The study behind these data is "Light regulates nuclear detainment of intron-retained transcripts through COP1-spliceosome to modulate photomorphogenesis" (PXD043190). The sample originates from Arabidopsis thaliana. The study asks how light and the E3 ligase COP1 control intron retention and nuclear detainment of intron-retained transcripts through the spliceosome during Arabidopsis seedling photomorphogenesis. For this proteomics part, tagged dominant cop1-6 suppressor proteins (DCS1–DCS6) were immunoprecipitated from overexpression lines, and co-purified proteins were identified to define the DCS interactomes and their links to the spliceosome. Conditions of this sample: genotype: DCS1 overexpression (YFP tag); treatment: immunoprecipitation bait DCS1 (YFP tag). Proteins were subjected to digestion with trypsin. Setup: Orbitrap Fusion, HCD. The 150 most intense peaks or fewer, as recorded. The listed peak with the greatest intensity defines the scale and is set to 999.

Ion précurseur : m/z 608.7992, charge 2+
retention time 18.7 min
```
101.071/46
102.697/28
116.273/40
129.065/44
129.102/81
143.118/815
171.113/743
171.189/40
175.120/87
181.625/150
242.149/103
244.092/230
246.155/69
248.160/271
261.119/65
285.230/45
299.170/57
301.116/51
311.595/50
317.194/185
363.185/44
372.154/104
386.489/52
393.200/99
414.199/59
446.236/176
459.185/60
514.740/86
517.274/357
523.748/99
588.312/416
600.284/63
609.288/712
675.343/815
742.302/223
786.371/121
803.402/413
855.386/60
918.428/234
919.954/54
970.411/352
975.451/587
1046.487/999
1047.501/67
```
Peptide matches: {"AVAGDQSAAEAAR": "99%"}
Chemical formula: C48H81N17O20 | Calculated mass: 1215.5844 Da | Precursor mass error: -0.4 ppm | Matched intensity: 75% | Measured neutral mass: 1215.584 Da
Fragment ions: 175.120: y(1) | 246.155: y(2) | 317.194: y(3) | 446.236: y(4) | 517.274: y(5) | 588.312: y(6) | 675.343: y(7) | 803.402: y(8) | 918.428: y(9) | 975.451: y(10) | 1046.487: y(11) | 523.748: y(11)²⁺ | 171.113: b(2) | 242.149: b(3) | 299.170: b(4) | 414.199: b(5) | 786.371: y(8)-NH3 | 393.200: y(8)-H2O²⁺ | 514.740: y(11)-H2O²⁺ | 143.118: a(2) | 600.284: parent-NH3²⁺ | 129.065: int(AG) | 244.092: int(DQ) | 301.116: int(GDQ) | 372.154: int(AGDQ) | 101.071: immonium Q